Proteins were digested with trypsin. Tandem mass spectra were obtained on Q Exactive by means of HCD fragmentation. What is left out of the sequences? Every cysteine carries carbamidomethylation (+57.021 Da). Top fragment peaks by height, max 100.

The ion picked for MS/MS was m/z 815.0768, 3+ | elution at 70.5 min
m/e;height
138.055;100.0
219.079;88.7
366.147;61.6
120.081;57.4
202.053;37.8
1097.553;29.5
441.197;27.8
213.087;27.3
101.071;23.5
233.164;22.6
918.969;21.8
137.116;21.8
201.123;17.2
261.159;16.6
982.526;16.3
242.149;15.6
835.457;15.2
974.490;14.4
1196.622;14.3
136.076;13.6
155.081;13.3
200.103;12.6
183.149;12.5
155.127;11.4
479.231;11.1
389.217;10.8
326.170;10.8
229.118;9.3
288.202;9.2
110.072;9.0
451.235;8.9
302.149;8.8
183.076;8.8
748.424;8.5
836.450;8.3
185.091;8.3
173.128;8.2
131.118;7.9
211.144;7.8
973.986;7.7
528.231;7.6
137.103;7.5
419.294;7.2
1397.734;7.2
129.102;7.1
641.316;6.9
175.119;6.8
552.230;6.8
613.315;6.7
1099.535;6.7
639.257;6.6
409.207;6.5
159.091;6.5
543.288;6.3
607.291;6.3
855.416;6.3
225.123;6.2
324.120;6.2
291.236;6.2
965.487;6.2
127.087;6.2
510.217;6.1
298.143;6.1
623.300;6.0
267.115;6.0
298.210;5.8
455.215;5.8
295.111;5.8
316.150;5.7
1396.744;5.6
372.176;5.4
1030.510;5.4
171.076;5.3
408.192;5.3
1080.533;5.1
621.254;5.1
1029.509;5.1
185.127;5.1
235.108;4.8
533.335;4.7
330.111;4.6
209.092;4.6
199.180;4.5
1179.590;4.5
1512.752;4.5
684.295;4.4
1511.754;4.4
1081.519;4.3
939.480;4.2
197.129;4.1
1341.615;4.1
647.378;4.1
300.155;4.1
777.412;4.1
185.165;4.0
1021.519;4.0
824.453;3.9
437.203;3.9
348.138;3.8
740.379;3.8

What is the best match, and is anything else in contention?
  AM(+15.99)FLQPDLDSLVDFSTNNQK(+8.01)K(+8.01): 99%

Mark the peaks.
101.071 Q immonium
120.081 F immonium
137.116 y1-H2O
155.081 b2-CH4SO
155.127 y1
219.079 b2
291.236 y2
302.149 b3-CH4SO
316.150 int(LDS)
326.170 int(PDL)
348.138 b3-H2O
366.147 b3
389.217 int(FLQ)
408.192 int(M(+15.99)FL)
419.294 y3
441.197 int(PDLD)
451.235 a4
479.231 b4
528.231 int(PDLDS)
533.335 y4
543.288 b5-CH4SO
607.291 b5
641.316 int(PDLDSL)
647.378 y5
748.424 y6
835.457 y7
918.969 y16++
973.986 y17-H2O++
974.490 y17-NH3++
982.526 y8
1080.533 y9-NH3
1097.553 y9
1179.590 y10-NH3
1196.622 y10
1396.744 y12
1511.754 y13
1512.752 y13 iso1

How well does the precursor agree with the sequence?
m/z (calc) = 815.0763; error = +0.6 ppm.

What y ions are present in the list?
y1, y2, y3, y4, y5, y6, y7, y8, y9, y10, y12, y13 and y16.

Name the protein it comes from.
Myb-binding protein 1A (MYBBP1A, Q9BQG0), residues 412 to 432.

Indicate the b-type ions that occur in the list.
b2, b3, b4 and b5.